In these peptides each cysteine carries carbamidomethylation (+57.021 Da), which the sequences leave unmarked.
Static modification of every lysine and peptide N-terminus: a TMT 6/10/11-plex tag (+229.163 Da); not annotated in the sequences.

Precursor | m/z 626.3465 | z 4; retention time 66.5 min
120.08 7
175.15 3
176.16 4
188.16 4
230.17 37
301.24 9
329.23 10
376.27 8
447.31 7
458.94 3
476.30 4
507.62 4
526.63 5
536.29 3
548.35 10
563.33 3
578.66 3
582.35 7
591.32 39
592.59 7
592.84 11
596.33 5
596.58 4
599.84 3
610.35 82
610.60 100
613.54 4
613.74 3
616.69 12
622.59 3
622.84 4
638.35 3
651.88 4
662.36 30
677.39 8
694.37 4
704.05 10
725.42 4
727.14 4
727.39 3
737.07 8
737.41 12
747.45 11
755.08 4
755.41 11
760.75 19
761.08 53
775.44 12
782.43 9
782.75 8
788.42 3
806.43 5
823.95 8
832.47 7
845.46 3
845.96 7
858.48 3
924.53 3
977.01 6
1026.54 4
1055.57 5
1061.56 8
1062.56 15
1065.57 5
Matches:
#1 VFDAIM[+15.9949]NFRKEETAK | confident
PTMs: oxidation on M6; Calculated mass: 2501.3921 Da; Error: -14.0 ppm; Bond coverage: 11 of 14; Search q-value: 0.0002; Observed mass: 2501.357 Da; Order not fixed by the main ion series: M6-R9
Assigned peaks:
120.08 7 imm(F)
175.15 3 ?
176.16 4 ?
188.16 4 ?
230.17 37 cleaved tag
301.24 9 a1
329.23 10 b1
376.27 8 y1
447.31 7 y2
458.94 3 ?
476.30 4 b2
507.62 4 ?
526.63 5 ?
536.29 3 ?
548.35 10 y3
563.33 3 a3
578.66 3 ?
582.35 7 y6(2+)
591.32 39 b3
592.59 7 ?
592.84 11 ?
596.33 5 ?
596.58 4 ?
599.84 3 ?
610.35 82 precursor-CH4SO(4+)
610.60 100 precursor-CH4SO(4+) 13C
613.54 4 ?
613.74 3 ?
616.69 12 ?
622.59 3 ?
622.84 4 ?
638.35 3 ?
651.88 4 y7-NH3(2+)
662.36 30 b4
677.39 8 y4
694.37 4 ?
704.05 10 ?
725.42 4 y8-NH3(2+)
727.14 4 ?
727.39 3 ?
737.07 8 ?
737.41 12 ?
747.45 11 a5
755.08 4 ?
755.41 11 ?
760.75 19 ?
761.08 53 ?
775.44 12 b5
782.43 9 ?
782.75 8 ?
788.42 3 y5-H2O
806.43 5 y5
823.95 8 ?
832.47 7 ?
845.46 3 ?
845.96 7 ?
858.48 3 b6-CH4SO
924.53 3 ?
977.01 6 ?
1026.54 4 ?
1055.57 5 ?
1061.56 8 ?
1062.56 15 ?
1065.57 5 ?

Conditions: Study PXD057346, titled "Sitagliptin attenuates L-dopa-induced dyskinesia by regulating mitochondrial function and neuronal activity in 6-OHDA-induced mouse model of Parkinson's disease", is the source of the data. The origin of the sample is Mus musculus. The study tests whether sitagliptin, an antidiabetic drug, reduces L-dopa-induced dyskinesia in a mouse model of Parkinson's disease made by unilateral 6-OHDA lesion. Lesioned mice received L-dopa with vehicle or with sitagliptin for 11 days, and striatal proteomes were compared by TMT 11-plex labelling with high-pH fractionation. The sample: run type: fraction series; material: striatum; mixed conditions: vehicle + L-dopa and sitagliptin + L-dopa; fraction: fraction 03. Enzyme used for proteolysis: trypsin. The instrument in this experiment was Orbitrap Exploris 240; ions were fragmented by HCD.